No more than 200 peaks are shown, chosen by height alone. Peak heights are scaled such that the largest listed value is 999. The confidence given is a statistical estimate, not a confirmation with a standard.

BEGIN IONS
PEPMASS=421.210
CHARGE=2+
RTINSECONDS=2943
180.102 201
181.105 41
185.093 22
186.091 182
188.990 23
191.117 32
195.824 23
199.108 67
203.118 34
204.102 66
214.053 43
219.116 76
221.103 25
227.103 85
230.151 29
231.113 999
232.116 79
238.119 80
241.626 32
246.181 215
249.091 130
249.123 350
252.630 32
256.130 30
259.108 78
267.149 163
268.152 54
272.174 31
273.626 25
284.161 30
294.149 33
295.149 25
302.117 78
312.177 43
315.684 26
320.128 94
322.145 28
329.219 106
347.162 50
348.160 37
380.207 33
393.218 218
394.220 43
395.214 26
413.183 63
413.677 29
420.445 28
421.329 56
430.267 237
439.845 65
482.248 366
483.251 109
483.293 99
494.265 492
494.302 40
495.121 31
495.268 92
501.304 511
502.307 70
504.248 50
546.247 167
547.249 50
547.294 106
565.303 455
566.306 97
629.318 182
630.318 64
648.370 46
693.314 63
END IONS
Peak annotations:
y2: 246.18
y3: 393.22
y4: 494.27
y5: 565.30
b3: 348.16
y3-CH4SO: 329.22
y4-CH4SO: 430.27
y5-CH4SO: 501.30
y5-H2O: 547.29
y6-CH4SO: 648.37
b2-H2O: 259.11
a2: 249.12
internal-ATM[+15.9949]-H2O: 302.12
internal-ATM[+15.9949]: 320.13
y3 M+1: 394.22
y4 M+1: 495.27
y5-CH4SO M+1: 502.31
y5 M+1: 566.31
Leading candidate: EFATM[+15.9949]VK (0.99)
Modified residues: oxidation on M5 | Molecular formula: C37H60N8O12S | Calculated monoisotopic mass: 840.4051 Da | Taxon: Chlorobaculum tepidum | Stretches of unproven order: E1-F2, V6-K7

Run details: Sample origin: Chlorobaculum tepidum TLS. Experimental condition: material: whole cell lysate; time: 40 hours post incubation. Proteolysis: trypsin. Fragmentation method: HCD.